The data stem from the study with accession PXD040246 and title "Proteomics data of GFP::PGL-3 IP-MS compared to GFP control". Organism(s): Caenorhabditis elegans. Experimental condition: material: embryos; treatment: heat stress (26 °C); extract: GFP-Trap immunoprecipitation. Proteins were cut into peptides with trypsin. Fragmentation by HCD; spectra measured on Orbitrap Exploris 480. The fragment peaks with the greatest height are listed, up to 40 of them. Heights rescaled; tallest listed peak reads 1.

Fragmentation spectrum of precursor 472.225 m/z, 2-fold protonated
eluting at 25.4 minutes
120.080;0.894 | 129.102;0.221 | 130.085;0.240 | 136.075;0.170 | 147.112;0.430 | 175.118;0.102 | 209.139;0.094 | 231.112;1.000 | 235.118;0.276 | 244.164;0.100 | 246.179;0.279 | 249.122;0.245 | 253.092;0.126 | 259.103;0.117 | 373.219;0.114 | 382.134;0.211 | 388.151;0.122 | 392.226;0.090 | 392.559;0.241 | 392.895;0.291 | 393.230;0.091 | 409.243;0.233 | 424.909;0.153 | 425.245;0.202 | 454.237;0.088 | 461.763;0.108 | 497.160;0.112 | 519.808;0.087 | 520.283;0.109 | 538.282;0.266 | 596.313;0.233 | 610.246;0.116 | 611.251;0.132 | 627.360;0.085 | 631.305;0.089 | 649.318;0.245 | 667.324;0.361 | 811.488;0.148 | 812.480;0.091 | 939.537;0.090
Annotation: {"147.112": "y1+ +K", "246.179": "y2+ +V", "409.243": "y3+ +Y", "538.282": "y4+ +E", "667.324": "y5+ +E", "129.102": "y1-H2O+", "130.085": "y1-NH3+", "649.318": "y5-H2O+", "259.103": "b2-H2O+", "388.151": "b3-H2O+", "249.122": "a2+", "120.080": "imm F", "136.075": "imm Y"}
Rank 1: EFEEYVK
Confidence: 0.99
Mods: none
Formula: C44H62N8O15
Calculated monoisotopic mass: 942.4335 Da
Share of listed intensity explained: 46%
Cleavages seen: 5 of 6
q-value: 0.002
Protein: Cullin-2 (cul-2, Q17390)
Protein positions: 347-353
Organism: Caenorhabditis elegans